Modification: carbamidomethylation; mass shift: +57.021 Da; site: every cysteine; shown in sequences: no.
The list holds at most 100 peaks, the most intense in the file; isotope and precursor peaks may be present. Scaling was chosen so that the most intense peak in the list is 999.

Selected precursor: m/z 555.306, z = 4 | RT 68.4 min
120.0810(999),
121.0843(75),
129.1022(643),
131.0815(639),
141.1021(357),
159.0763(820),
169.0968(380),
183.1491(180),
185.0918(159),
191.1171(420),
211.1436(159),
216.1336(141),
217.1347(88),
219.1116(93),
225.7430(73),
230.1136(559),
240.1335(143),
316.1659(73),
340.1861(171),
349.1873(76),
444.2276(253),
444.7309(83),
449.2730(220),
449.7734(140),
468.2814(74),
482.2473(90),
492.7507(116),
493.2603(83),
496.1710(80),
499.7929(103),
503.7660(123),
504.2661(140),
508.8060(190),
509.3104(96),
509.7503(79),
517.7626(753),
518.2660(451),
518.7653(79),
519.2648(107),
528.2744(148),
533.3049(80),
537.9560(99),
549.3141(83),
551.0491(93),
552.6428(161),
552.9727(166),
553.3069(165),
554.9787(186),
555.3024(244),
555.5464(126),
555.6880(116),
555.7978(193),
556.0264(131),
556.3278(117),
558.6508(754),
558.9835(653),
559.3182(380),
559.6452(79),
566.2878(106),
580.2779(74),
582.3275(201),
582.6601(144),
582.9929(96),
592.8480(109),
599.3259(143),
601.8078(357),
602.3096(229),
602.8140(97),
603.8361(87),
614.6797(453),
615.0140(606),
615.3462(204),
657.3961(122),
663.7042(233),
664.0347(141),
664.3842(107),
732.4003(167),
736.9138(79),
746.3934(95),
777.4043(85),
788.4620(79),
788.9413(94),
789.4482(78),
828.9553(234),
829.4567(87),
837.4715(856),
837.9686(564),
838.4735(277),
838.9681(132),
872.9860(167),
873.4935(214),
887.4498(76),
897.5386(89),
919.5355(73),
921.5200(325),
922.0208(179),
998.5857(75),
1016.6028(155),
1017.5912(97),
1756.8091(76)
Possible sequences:
  KCRVNSAAFPAPIEKTISKT, 0.90
Formula: C97H164N28O29S
Theoretical neutral mass: 2217.1940 Da
Bond coverage: 5 of 19
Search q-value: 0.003
Observed mass: 2217.195 Da
Peptide ends: one end was not made by the enzyme
Fragment assignments: 919.5355: y8+, 1016.6028: y9+, 508.8060: y9++, 592.8480: y11++, 887.4498: b8+, 444.2276: b8++, 517.7626: b9++, 566.2878: b10++, 601.8078: b11++, 998.5857: y9-H2O+, 499.7929: y9-H2O++, 828.9553: y16-H2O++, 551.0491: p-NH3++++, 555.3024: p++++, 230.1136: internal SAA, 316.1659: internal AFP, 340.1861: internal PIE, 468.2814: internal PIEK, 120.0810: imm F, 121.0843: imm F 13C, 444.7309: b8++ 13C, 509.3104: y9++ 13C, 518.2660: b9++ 13C, 518.7653: b9++ 13C2, 602.3096: b11++ 13C, 602.8140: b11++ 13C2, 829.4567: y16-H2O++ 13C

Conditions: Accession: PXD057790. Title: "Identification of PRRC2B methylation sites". The sample is from Homo sapiens. The study asks whether arginines in the RG-rich regions of the human RNA-binding protein PRRC2B are methylated. HA-tagged PRRC2B was immunoprecipitated from transfected HEK 293T cells, digested with chymotrypsin and analysed by LC-MS/MS to map methylated arginines. Experimental condition: strain: HEK 293T; extract: chymotrypsin digest. enzyme=chymotrypsin. Which instrument and fragmentation? Q Exactive and HCD.